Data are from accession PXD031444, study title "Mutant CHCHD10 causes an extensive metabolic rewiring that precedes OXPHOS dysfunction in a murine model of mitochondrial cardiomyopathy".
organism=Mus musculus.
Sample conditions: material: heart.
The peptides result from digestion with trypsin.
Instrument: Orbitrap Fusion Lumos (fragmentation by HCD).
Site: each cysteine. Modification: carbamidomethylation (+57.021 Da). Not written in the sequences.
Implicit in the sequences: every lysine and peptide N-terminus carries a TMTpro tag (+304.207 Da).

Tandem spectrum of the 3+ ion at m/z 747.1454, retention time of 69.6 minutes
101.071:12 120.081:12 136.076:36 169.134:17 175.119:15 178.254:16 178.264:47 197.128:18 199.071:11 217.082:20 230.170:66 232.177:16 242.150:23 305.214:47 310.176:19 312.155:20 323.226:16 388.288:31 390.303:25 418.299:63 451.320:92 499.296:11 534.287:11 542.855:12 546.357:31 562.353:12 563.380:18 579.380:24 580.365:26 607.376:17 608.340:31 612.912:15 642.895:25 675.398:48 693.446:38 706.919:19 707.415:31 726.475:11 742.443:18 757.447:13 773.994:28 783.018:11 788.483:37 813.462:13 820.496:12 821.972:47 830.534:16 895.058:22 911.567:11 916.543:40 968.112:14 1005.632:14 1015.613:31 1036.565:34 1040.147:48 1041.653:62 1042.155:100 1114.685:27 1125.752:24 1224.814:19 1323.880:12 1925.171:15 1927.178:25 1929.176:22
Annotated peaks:
101.071  immonium Q
305.214  cleaved tag
390.303  a1+
418.299  b1+
451.320  y1+
546.357  b2+
562.353  y2-H2O+
563.380  y4++
580.365  y2+
612.912  y5++
675.398  b3+
693.446  y3+
726.475  y7++
773.994  b8++
783.018  y8++
788.483  b4+
830.534  b9++
895.058  b10++
911.567  y10++
916.543  b5+
1015.613  b6+
1114.685  b7+
1125.752  y4+
1224.814  y5+
1323.880  y6+
Candidate: IQEIQVVKLEK
Posterior probability: 99%
Modified residues: only the fixed ones
Theoretical neutral mass: 2238.4133 Da
Protein: Large ribosomal subunit protein bL19m (Mrpl19, Q9D338)
Location: 171-181
Species: Mus musculus
Order not fixed by the main ion series: none